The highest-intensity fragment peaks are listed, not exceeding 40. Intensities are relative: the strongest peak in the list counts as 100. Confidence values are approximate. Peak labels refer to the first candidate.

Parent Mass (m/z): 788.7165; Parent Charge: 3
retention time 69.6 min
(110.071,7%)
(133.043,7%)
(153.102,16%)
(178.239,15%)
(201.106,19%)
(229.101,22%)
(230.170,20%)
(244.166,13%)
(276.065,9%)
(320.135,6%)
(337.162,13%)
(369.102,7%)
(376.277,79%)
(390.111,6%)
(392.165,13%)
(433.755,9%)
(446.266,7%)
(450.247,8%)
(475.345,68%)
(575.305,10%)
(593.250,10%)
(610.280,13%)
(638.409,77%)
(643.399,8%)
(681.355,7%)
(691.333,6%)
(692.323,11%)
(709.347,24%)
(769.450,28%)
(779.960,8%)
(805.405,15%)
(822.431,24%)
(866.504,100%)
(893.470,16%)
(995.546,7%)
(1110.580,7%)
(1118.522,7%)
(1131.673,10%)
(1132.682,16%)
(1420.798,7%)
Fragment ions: 376.28 [y(1) +K[TMT6plex]], 475.35 [y(2) +V], 638.41 [y(3) +Y], 769.45 [y(4) +M], 866.50 [y(5) +P], 433.76 [y(5)++], 995.55 [y(6) +E], 1110.58 [y(7) +D], 337.16 [b(3) +QAH], 450.25 [b(4) +L], 610.28 [b(5) +C[Carbamidomethyl]], 709.35 [b(6) +V], 822.43 [b(7) +L], 893.47 [b(8) +A], 320.14 [b(3)-NH3], 593.25 [b(5)-NH3], 691.33 [b(6)-H2O], 692.32 [b(6)-NH3], 805.41 [b(7)-NH3], 681.36 [a(6)], 201.11 [internal-PM-CO], 229.10 [internal-PM], 276.07 [internal-C[Carbamidomethyl]D], 390.11 [internal-NC[Carbamidomethyl]D], 392.17 [internal-PMY], 110.07 [imm(H)], 133.04 [imm(C(cam))], 230.17 [intact tag]
Proposed peptide: QAHLC[Carbamidomethyl]VLASNC[Carbamidomethyl]DEPMYVK[TMT6plex]
Confidence: 0.99
Next best: none close
Mods: carbamidomethylation on C5, carbamidomethylation on C11 and a TMT 6/10/11-plex tag on K18
Chemical formula: C98[13C]4H163N26[15N]O31S3
Explained intensity: 84%
Backbone bonds with an ion: 13 of 17
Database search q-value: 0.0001
Protein match: 40S ribosomal protein S12 (RPS12, A0ABI7X6L4)
Neutral mass: 2363.128 Da

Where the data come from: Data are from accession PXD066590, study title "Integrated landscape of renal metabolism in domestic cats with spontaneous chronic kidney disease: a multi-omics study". The sample was obtained from Felis catus. Tissue bead-beaten in RIPA, spiked with beta-lactoglobulin, reduced, alkylated, acetone precipitated, trypsin/Lys-C digested, TMT 6-plex labelled, pooled, RP and SCX cleaned; nanoLC-MS/MS on Orbitrap Fusion Lumos, three injections per TMT set. Sample conditions: material: kidney medulla. Proteins were digested with trypsin. The instrument was Orbitrap Fusion Lumos.